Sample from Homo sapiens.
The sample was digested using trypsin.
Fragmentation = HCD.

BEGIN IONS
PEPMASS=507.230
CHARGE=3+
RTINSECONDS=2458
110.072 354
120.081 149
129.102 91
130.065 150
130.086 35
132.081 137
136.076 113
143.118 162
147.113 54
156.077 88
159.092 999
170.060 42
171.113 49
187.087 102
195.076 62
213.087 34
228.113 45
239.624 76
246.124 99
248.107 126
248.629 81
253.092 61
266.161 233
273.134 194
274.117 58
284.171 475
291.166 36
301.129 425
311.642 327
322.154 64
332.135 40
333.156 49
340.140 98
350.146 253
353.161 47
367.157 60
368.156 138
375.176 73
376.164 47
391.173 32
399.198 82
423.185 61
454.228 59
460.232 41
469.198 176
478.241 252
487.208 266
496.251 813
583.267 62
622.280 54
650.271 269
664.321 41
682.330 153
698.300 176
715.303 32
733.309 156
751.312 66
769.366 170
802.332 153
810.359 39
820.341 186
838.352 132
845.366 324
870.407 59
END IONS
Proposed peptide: HYWYTSWPDHK - 99%
Chemical formula: C74H90N18O18 | Bond coverage: 9 of 10 | Source protein: Receptor-type tyrosine-protein phosphatase R (PTPRR, Q15256) | Species: Homo sapiens
Fragment annotation:
imm H	110.072
y1-H2O	129.102
y1-NH3	130.086
imm Y	136.076
y1	147.113
imm W	159.092
PD internal	213.087
y4-H2O²⁺	239.624
SW-CO internal	246.124
y4²⁺	248.629
DH internal	253.092
y2-H2O	266.161
a2	273.134
SW internal	274.117
y2	284.171
b2	301.129
y5-NH3²⁺	333.156
PDH internal	350.146
b5-H2O²⁺	367.157
b5²⁺	376.164
y3	399.198
b3-H2O	469.198
y4-H2O	478.241
b3	487.208
y4	496.251
a4	622.280
b4	650.271
y5-H2O	664.321
y5	682.330
b5-H2O	733.309
b5	751.312
y6	769.366
a6	810.359
b6-H2O	820.341
b6	838.352
y7	870.407